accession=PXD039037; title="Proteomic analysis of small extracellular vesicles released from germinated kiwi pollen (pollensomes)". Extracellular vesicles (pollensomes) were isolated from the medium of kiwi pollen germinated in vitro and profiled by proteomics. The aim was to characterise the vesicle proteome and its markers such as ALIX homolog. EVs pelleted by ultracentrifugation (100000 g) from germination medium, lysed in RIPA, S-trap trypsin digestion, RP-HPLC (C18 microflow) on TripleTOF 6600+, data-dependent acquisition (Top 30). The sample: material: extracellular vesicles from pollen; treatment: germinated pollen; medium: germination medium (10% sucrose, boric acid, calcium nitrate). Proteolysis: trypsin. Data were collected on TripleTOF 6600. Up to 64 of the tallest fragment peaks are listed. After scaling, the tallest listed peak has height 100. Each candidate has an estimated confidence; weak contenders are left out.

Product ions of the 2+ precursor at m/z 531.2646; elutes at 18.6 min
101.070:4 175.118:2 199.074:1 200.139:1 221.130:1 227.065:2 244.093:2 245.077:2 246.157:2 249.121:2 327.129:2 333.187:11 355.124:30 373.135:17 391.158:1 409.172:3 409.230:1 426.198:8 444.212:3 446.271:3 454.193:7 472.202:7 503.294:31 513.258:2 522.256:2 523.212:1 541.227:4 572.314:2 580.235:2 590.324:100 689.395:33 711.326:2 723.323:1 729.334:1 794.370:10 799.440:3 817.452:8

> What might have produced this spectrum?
{"EDQVSGLSAR": "99%"}

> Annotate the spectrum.
101.070 (immonium Q); 175.118 (y1); 227.065 (b2-18); 244.093 (DQ internal); 245.077 (b2); 246.157 (y2); 333.187 (y3); 355.124 (b3-18); 373.135 (b3); 409.230 (y8^2+); 446.271 (y4); 454.193 (b4-18); 472.202 (b4); 503.294 (y5); 522.256 (parent-18^2+); 541.227 (b5-18); 572.314 (y6-18); 590.324 (y6); 689.395 (y7); 711.326 (b7-18); 729.334 (b7); 799.440 (y8-18); 817.452 (y8)

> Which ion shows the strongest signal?
Assignment for m/z 590.324: y6, i.e. the last 6 residues (SGLSAR), charge 1+.

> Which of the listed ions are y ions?
y1, y2, y3, y4, y5, y6, y7 and y8.